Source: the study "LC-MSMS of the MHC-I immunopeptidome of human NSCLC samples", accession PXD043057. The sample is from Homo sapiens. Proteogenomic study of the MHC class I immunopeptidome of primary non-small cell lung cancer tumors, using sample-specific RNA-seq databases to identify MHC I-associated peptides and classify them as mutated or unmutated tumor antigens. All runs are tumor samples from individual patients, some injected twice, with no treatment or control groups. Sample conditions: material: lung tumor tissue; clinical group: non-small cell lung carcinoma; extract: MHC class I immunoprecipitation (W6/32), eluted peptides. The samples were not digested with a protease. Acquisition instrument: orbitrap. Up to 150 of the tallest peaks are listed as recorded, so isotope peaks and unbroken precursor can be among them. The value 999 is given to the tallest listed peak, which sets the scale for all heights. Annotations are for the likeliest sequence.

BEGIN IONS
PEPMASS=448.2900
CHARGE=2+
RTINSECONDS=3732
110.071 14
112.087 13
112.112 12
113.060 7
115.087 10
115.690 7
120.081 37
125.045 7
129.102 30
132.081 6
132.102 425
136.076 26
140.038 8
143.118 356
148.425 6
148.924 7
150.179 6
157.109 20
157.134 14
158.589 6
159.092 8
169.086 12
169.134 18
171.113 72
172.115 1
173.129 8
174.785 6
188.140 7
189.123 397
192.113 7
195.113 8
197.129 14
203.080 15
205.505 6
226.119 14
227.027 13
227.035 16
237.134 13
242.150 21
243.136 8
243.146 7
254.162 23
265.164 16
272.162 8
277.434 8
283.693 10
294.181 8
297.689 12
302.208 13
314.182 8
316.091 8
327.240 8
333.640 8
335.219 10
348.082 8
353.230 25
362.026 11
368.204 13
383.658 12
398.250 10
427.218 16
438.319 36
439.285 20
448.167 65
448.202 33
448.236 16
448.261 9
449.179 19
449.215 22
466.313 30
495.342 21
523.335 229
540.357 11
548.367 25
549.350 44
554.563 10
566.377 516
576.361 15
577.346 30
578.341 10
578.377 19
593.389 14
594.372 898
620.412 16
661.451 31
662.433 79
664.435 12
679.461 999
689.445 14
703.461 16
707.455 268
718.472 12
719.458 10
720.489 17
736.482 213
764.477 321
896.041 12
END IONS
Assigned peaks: y1 +L (132.102), y2 +G (189.123), y3 +L (302.208), b2 +RP (254.162), b3 +V (353.230), b4 +I (466.313), b5 +G (523.335), b6 +A (594.372), b6^2+ (297.689), b7 +L (707.455), b8 +G (764.477), y2-H2O (171.113), b2-NH3 (237.134), b3-H2O (335.219), b6-H2O (576.361), b6-NH3 (577.346), b7-H2O (689.445), a4 (438.319), a5 (495.342), a6 (566.377), a7 (679.461), a8 (736.482), parent-H2O^2+ (439.285), PV-CO internal (169.134), PV internal (197.129), IGA internal (242.150), R-NH3 immonium (112.087), y2-H2O 13C (172.115)
Top hit: RPVIGALGL, probability 99%
Molecular formula: C41H74N12O10
Monoisotopic mass: 894.5651 Da
Matched intensity: 77%
Cleavages seen: 7 of 8
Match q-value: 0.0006
Protein: Patatin-like phospholipase domain-containing protein 2 (PNPLA2, Q96AD5)
Protein's organism: Homo sapiens
Order not shown by the fragments: R1-P2